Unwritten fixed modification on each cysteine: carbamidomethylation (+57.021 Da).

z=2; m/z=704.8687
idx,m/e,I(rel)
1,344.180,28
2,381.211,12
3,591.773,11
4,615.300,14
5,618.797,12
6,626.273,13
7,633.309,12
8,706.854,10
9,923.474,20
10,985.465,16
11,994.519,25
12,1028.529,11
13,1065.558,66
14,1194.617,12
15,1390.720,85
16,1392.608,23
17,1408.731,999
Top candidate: K(+86.04)EAAENSLVAYK (about even)
Observed mass: 1407.723 Da
Fragment matches: 1408.731 is p; 1065.558 is y10; 344.180 is b2; 994.519 is y9; 923.474 is y8; 615.300 is b5; 381.211 is y3; 1194.617 is y11; 1028.529 is b9

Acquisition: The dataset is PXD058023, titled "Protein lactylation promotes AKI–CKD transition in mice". Sample organism: Mus musculus. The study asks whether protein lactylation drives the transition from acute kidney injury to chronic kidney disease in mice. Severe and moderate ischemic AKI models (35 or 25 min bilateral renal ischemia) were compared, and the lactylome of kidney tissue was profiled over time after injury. The sample: material: kidney. Digestion: trypsin. Data were collected on timsTOF Pro. Charge deconvolution was applied to those fragments whose charge was readable.